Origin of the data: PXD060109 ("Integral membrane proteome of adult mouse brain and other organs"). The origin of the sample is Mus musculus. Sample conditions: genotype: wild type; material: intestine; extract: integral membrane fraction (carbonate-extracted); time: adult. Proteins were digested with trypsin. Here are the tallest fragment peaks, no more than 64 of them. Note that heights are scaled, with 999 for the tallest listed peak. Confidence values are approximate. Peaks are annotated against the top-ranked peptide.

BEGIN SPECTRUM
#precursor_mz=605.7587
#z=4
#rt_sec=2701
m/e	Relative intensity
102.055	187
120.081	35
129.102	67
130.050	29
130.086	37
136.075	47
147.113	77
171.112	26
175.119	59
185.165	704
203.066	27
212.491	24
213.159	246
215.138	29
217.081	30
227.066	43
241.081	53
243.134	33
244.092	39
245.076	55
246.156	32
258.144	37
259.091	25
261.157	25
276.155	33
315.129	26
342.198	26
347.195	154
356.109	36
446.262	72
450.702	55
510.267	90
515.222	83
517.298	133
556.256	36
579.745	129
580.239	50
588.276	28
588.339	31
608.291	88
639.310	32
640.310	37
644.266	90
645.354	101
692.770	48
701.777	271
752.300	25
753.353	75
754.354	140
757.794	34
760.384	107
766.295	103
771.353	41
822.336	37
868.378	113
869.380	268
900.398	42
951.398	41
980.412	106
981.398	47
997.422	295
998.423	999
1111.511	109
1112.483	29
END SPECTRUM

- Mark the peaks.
  147.113 -> y1 +K; 276.155 -> y2 +E; 347.195 -> y3 +A; 446.262 -> y4 +V; 517.298 -> y5 +A; 588.339 -> y6 +A; 645.354 -> y7 +G; 760.384 -> y8 +D; 608.291 -> b5; 771.353 -> b6 +Y; 900.398 -> b7 +E; 450.702 -> b7++; 515.222 -> b8++ +E; 579.745 -> b9++ +E; 644.266 -> b10++ +E; 701.777 -> b11++ +D; 766.295 -> b12++ +E; 129.102 -> y1-H2O; 130.086 -> y1-NH3; 258.144 -> y2-H2O; 752.300 -> y14-NH3++; 692.770 -> b11-H2O++; 757.794 -> b12-NH3++; 244.092 -> DGA internal; 315.129 -> DGAA internal; 102.055 -> immonium E; 136.075 -> immonium Y

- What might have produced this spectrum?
    GRQEHYEEEEDEEDGAAVAEK: firm
Likely interfering peptide: VIEDNEYTAR, 2+, precursor 605.29. Ions: 175.119 -> y1; 213.159 -> b2; 246.156 -> y2; 510.267 -> y4; 639.310 -> y5; 753.353 -> y6; 868.378 -> y7; 997.422 -> y8